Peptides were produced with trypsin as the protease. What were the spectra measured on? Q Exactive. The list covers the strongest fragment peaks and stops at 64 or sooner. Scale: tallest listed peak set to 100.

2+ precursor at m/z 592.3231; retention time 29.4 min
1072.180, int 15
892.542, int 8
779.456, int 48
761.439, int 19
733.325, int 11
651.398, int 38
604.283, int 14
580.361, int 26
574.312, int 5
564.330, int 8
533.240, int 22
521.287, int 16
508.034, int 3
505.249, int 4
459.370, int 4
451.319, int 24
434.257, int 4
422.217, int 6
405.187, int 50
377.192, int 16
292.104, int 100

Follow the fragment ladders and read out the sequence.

The precursor has m/z 592.3231 and charge 2+, which gives a neutral mass of 1182.632 Da.

Reading from the C-terminal end, the y series starts at water plus a proton (19.018):
y1 451.319: +432.301 = K(+304.21)
y2 580.361: +129.042 = E
y3 651.398: +71.037 = A
y4 779.456: +128.058 = Q
y5 892.542: +113.086 = L/I
Gap between the last y ion and the whole peptide (MH+): 291.10 = residues left unassigned

Reading from the N-terminal end, the b series starts at a proton (1.007):
b? 405.187: +404.180 = residues left unassigned
b? 533.240: +128.053 = Q
b? 604.283: +71.043 = A
b? 733.325: +129.042 = E
MH+ minus water minus the last b ion: 432.30 = K(+304.21)

Reading, N- to C-terminus: [291.10]LQAEK[TMTpro] (unresolved stretches are given as masses). L is written for L/I.

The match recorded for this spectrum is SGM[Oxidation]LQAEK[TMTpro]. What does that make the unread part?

291.10: SGM[Oxidation], 291.089 by calculation
The peptide's calculated mass is 1182.624 Da.

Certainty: 90%
Matched peaks: 405.187 b4, 451.319 y1, 533.240 b5, 580.361 y2, 604.283 b6, 651.398 y3, 733.325 b7, 761.439 y4-H2O, 779.456 y4, 892.542 y5